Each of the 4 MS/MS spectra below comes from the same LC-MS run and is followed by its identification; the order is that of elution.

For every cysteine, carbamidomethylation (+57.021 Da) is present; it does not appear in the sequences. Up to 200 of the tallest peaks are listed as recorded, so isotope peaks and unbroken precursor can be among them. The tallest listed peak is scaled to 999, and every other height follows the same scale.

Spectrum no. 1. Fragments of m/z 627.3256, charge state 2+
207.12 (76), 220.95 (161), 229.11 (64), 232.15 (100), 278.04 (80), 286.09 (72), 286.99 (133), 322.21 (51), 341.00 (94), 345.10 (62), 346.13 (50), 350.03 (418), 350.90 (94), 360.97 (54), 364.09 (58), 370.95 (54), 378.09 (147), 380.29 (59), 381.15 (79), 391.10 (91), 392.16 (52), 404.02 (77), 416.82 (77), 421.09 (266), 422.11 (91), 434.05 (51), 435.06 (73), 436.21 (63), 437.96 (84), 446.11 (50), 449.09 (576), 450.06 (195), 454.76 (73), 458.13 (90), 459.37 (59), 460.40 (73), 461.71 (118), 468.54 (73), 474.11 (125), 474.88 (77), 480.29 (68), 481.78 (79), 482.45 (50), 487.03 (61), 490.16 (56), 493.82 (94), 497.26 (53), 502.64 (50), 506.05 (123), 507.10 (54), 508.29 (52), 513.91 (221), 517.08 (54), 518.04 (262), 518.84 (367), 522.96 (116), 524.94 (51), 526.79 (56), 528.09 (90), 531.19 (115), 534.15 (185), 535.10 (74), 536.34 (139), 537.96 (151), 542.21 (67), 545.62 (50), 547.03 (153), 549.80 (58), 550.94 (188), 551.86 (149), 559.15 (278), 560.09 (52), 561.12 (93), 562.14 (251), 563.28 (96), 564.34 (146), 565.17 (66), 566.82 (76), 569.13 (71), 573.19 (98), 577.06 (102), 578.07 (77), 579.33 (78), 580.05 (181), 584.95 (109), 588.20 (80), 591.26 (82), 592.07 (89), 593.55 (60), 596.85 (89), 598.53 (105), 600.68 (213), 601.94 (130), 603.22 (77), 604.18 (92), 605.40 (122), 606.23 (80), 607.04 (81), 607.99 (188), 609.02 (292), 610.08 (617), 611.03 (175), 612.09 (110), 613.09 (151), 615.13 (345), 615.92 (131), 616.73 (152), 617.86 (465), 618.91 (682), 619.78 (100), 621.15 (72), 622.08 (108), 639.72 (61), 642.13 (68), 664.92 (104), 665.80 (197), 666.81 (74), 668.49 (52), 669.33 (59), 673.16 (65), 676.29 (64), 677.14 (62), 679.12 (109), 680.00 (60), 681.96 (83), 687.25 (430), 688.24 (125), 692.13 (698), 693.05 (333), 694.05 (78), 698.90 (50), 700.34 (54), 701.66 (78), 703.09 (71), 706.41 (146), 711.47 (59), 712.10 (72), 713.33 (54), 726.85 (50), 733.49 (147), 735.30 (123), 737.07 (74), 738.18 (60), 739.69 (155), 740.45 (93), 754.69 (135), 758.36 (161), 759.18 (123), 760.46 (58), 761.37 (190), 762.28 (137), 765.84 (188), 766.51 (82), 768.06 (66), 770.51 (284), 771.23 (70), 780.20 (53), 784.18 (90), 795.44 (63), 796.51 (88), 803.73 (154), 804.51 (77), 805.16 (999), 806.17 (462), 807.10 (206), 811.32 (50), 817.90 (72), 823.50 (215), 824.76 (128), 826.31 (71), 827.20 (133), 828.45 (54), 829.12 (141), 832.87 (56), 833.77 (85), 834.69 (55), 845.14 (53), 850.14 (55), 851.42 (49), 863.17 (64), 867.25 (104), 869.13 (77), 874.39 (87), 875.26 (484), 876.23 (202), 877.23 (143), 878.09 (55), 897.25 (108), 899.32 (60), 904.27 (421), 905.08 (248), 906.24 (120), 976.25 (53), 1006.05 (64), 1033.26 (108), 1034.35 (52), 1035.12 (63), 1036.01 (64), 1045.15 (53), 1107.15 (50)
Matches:
  YGEVIDSVIMK 90%
Elemental formula: C56H92N12O18S
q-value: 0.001
Peak identities: 805.16 y7, 692.13 y6, 449.09 b4, 617.86 parent-H2O++, 806.17 y7 iso1, 904.27 y8, 350.03 b3, 693.05 y6 iso1, 421.09 a4, 562.14 b5, 905.08 y8 iso1, 450.06 b4 iso1, 220.95 b2, 1033.26 y9, 577.06 y5, 563.28 b5 iso1, 350.90 b3 iso1, 391.10 y3, 278.04 y2, 863.17 b8, 490.16 y4, 976.25 b9, 1034.35 y9 iso1

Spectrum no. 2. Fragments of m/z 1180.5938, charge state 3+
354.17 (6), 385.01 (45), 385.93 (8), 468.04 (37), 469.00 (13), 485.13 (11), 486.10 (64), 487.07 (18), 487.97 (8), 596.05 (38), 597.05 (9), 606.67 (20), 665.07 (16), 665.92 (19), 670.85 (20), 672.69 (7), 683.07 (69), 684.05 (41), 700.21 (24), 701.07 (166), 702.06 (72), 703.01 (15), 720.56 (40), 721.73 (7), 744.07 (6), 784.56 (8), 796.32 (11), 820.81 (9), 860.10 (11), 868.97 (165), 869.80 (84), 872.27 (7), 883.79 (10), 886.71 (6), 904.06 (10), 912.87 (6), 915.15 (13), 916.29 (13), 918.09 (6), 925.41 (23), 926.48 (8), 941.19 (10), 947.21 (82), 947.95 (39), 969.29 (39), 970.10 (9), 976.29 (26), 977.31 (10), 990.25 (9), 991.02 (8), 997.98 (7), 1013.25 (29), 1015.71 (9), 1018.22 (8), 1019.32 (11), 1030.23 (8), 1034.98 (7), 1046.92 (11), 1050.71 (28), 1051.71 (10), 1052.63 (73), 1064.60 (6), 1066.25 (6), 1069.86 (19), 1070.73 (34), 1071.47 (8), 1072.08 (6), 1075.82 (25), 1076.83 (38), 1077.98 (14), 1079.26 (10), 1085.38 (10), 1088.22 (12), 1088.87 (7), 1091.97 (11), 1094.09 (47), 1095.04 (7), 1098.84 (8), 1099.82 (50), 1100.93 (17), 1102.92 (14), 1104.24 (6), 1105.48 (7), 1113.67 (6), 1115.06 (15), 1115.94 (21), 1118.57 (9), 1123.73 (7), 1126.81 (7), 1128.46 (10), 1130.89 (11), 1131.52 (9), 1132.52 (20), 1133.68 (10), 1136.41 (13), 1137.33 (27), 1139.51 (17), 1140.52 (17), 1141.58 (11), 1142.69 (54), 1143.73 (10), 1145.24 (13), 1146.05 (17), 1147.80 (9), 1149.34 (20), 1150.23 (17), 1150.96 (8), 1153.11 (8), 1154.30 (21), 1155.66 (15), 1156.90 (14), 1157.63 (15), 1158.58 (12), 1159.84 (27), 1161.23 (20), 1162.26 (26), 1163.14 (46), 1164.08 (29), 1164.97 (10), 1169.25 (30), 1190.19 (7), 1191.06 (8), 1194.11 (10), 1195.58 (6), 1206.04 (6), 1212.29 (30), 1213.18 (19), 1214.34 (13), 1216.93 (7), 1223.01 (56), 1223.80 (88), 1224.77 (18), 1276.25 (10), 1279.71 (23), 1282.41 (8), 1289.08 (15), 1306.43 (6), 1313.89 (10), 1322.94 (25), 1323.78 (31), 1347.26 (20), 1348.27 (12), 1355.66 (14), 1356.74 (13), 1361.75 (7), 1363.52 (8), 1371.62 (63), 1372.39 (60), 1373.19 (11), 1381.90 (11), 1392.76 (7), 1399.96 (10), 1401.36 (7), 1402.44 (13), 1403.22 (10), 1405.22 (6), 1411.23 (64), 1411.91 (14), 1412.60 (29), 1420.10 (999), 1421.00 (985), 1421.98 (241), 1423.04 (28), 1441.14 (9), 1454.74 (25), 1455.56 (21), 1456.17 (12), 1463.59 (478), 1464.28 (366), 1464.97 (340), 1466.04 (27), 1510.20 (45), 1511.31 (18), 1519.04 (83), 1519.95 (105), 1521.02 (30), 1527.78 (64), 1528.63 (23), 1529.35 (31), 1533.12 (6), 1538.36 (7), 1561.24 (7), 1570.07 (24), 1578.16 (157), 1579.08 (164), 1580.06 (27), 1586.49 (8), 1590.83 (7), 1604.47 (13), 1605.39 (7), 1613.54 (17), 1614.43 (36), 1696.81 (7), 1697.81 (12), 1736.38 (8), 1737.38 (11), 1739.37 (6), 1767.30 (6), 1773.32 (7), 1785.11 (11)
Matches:
  [Acetyl]-AEAATQSPPSLSEEYSLPAEVKPAESKPVEVEK 99%
Elemental formula: C155H247N37O57
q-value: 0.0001
Peak identities: 1420.10 y26++, 1463.59 y27++, 701.07 y19+++ or b7, 868.97 y16++, 1578.16 y29++, 1519.04 b29++ or y28-H2O++, 947.21 y26+++, 1527.78 y28++, 1371.62 y25++, 969.29 y18++, 1050.71 y19++, 1279.71 y23++

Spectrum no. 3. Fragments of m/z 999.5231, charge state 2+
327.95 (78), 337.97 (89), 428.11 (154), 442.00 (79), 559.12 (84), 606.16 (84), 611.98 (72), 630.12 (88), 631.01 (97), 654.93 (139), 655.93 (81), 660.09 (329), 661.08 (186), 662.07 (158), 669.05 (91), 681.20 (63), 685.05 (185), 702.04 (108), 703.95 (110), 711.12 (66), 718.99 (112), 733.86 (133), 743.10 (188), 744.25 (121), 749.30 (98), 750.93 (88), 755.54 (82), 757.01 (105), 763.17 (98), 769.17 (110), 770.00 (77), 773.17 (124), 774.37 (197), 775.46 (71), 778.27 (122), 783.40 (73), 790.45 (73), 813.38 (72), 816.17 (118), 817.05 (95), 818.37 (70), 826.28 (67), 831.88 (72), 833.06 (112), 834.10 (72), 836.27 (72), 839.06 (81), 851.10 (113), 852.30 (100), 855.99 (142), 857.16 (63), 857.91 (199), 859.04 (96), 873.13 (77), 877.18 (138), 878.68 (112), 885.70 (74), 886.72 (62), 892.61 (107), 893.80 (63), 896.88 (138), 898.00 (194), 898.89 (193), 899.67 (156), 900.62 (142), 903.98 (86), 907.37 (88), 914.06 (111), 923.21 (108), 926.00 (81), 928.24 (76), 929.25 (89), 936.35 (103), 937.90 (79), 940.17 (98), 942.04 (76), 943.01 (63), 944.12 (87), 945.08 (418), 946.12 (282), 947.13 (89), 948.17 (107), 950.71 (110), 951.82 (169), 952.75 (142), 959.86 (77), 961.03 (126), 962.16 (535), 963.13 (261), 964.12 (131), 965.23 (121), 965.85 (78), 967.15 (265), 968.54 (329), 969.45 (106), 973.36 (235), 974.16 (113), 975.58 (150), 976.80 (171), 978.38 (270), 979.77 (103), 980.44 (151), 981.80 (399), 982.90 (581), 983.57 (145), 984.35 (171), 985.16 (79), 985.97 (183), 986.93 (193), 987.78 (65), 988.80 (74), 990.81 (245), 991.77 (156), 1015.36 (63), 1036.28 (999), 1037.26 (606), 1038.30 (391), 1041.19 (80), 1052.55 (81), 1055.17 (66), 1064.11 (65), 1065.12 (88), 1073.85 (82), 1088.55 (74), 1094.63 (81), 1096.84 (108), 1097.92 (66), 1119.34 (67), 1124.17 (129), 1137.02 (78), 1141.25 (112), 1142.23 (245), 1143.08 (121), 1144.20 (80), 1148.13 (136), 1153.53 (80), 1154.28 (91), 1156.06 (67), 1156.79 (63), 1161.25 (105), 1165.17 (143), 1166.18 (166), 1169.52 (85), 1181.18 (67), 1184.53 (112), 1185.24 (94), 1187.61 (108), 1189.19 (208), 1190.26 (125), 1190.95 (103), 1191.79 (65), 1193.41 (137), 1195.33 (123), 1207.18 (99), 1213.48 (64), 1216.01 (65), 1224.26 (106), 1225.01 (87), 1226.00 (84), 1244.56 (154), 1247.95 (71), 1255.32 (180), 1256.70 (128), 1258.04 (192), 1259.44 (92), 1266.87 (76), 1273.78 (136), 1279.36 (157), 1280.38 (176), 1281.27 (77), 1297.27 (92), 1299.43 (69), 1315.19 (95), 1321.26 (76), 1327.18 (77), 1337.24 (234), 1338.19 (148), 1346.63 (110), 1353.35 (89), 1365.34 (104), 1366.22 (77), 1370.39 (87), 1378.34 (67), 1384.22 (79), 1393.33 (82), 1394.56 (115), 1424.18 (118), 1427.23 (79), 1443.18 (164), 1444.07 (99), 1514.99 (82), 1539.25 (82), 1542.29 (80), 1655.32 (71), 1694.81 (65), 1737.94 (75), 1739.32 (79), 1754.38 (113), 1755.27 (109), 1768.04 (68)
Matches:
  SNWAFLNEPPVIASEVPK 85%
Elemental formula: C93H140N22O27
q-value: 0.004
Peak identities: 1036.28 y10, 1037.26 y10 iso1, 962.16 b8, 945.08 b8-NH3, 946.12 b8-NH3 iso1, 963.13 b8 iso1, 743.10 y7, 1255.32 b11, 1279.36 y12, 816.17 b7-NH3, 833.06 b7, 718.99 b6, 702.04 b6-NH3, 630.12 y6, 944.12 b8-H2O, 606.16 b5, 559.12 y5, 1041.19 b9-H2O, 442.00 b4-NH3, 834.10 b7 iso1

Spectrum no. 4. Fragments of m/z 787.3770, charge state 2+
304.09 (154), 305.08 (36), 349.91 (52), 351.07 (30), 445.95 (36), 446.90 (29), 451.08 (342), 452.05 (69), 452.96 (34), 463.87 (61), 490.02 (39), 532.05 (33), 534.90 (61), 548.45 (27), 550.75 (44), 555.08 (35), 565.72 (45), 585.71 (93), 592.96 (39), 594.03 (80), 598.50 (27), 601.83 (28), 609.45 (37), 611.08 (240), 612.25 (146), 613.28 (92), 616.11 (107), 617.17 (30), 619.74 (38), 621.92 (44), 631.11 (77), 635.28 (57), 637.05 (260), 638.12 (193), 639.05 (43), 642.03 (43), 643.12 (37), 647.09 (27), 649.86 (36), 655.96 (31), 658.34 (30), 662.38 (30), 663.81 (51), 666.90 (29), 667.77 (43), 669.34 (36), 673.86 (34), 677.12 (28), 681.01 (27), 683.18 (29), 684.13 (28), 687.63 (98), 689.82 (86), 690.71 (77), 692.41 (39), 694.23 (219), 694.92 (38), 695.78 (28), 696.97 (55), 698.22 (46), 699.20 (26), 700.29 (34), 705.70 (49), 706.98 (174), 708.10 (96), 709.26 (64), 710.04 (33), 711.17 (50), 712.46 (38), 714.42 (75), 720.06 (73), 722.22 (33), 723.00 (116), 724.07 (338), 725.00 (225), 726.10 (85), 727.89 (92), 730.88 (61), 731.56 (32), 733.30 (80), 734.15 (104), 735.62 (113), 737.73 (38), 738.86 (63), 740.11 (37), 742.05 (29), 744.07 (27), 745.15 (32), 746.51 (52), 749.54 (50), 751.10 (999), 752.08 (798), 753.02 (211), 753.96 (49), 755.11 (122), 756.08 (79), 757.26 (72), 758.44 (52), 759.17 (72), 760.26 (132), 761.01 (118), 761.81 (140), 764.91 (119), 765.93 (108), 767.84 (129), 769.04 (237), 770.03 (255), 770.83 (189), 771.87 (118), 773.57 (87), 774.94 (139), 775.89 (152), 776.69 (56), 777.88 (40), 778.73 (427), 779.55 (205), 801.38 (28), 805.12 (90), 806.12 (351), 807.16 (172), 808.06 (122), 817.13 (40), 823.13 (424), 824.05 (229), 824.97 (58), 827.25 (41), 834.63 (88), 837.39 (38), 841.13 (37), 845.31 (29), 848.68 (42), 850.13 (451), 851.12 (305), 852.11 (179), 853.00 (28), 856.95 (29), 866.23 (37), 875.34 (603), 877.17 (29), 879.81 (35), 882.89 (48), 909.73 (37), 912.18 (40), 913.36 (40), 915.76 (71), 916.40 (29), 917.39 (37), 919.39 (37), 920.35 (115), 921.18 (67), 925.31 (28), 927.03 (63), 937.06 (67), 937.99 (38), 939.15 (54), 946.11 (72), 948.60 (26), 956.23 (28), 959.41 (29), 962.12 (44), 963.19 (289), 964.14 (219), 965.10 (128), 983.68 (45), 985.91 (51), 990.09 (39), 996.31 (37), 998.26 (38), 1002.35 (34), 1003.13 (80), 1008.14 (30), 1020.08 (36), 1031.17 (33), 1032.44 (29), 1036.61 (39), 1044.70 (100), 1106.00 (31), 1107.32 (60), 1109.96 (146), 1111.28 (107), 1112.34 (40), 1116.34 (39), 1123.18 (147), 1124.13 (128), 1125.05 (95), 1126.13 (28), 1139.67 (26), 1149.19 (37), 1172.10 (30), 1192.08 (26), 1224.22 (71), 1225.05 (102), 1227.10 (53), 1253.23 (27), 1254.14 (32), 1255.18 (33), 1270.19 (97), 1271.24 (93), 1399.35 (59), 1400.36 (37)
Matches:
  DAYNFLVNWFER 99%
Elemental formula: C75H100N18O20
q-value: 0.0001
Peak identities: 751.10 y5, 850.13 y6, 823.13 b7, 806.12 b7-NH3, 451.08 y3, 724.07 b6, 851.12 y6 iso1, 963.19 y7, 637.05 y4, 611.08 b5, 824.05 b7 iso1, 694.23 y10++, 964.14 y7 iso1, 706.98 b6-NH3, 807.16 b7-NH3 iso1, 304.09 y2, 1123.18 b9, 1124.13 b9 iso1, 734.15 y5-NH3, 1270.19 b10, 708.10 b6-NH3 iso1, 1271.24 b10 iso1, 805.12 b7-H2O, 594.03 b5-NH3, 452.05 y3 iso1, 463.87 b4, 1399.35 b11, 349.91 b3, 1400.36 b11 iso1, 445.95 b4-H2O

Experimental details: Untargeted LC-MS runs of samples labelled Opuntia (prickly pear cactus), in two groups coded E and EndoR that were acquired on different occasions. Proteolytic enzyme: trypsin. The data were collected using CID fragmentation. Expect fragment mass errors of up to 0.5 m/z.